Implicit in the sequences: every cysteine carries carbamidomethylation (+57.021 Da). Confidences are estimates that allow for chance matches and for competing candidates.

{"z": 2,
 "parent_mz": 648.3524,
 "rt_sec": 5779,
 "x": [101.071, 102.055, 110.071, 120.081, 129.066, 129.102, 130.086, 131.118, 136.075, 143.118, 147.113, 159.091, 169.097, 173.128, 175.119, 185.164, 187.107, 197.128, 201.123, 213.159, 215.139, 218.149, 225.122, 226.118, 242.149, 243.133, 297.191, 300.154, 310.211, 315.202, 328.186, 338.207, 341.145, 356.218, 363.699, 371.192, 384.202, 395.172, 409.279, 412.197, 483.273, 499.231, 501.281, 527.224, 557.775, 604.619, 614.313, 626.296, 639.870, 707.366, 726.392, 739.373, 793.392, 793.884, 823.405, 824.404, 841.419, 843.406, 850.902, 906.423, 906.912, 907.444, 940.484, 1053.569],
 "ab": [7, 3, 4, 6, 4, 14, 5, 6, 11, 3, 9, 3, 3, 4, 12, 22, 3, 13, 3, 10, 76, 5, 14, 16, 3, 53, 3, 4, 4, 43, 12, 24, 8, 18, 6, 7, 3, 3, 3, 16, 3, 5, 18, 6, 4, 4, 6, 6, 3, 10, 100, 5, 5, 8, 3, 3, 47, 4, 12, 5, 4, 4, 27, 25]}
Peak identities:
101.07: Imm-Q
102.06: a1
129.10: y1-H2O
130.09: y1-NH3
147.11: y1
159.09: Imm-W
169.10: PA internal
185.16: LV-CO internal
201.12: y2-NH3
213.16: LV internal
215.14: a2
218.15: y2
225.12: b2-H2O
226.12: PQ internal
243.13: b2
297.19: y3-H2O
315.20: y3
328.19: LVD internal
338.21: b3-H2O
341.15: DPQ internal
356.22: b3
363.70: y6²⁺
412.20: PQW internal
483.27: y4-H2O
501.28: y4
527.22: DPQW internal
726.39: y6
823.41: y7-H2O
841.42: y7
940.48: y8
1053.57: y9
Call: EILVDPQWPAK (confidence 99%)
PTMs: none; Precursor error: -1.5 ppm; Intensity explained: 77%; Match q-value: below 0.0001; From protein: NADH-dependent flavin oxidoreductase (BATR1942_10410, A0ABN3ZAP5); Position in protein: 320-330; Order not shown by the fragments: E1-I2, P6-Q7

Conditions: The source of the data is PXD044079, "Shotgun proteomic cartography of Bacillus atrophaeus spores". The sample material stems from Bacillus atrophaeus ATCC 9372. Sample conditions: strain: ATCC 9372; material: spores; extract: SDS-PAGE single band, trypsin digest. Protease: trypsin. Analysis was carried out on Q Exactive HF.